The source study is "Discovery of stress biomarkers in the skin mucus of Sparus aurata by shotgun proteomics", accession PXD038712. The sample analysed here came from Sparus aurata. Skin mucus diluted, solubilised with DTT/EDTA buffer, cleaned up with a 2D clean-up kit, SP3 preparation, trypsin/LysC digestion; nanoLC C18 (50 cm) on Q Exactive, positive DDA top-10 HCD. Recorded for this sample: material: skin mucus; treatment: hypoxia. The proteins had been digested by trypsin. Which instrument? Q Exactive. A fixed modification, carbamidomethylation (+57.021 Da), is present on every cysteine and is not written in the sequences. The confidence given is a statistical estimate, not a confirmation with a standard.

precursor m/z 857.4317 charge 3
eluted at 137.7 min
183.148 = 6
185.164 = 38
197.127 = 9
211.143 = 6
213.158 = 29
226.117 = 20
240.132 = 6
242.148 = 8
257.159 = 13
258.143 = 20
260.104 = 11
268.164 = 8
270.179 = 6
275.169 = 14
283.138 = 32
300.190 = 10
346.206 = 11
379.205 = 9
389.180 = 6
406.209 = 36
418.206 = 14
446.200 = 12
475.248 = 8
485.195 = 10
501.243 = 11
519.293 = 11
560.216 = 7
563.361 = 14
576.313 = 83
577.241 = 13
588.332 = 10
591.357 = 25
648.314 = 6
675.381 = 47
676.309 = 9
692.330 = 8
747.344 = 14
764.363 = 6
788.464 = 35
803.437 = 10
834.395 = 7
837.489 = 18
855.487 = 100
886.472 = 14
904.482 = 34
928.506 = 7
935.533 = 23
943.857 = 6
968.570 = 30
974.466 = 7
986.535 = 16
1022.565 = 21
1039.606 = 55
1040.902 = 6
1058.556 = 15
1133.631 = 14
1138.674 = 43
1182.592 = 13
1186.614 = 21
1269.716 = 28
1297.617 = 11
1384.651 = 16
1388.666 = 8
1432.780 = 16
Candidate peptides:
  LVLQHPDTPGQSDCSFLVGLMQK (99%)
Modified residues: only the fixed ones; Mass error: +2.5 ppm; Matched intensity: 54%; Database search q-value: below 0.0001
Marked peaks: {"y2 +QK": 275.17, "y3 +M": 406.21, "y4 +L": 519.29, "y5 +G": 576.31, "y6 +V": 675.38, "y7 +L": 788.46, "y8 +F": 935.53, "y9 +S": 1022.57, "y10 +C": 1182.59, "y11 +D": 1297.62, "y12 +S": 1384.65, "b2 +LV": 213.16, "b5 +LQH": 591.36, "b7 +PD": 803.44, "b8 +T": 904.48, "b10 +PG": 1058.56, "b11 +Q": 1186.61, "b13 +SD": 1388.67, "y2-H2O": 257.16, "y2-NH3": 258.14, "y3-NH3": 389.18, "b8-H2O": 886.47, "a2": 185.16, "a5": 563.36, "internal-LQ": 242.15, "internal-MQ": 260.10, "internal-LVG": 270.18, "internal-PGQ": 283.14, "internal-LQH": 379.21, "internal-PGQSD": 485.20}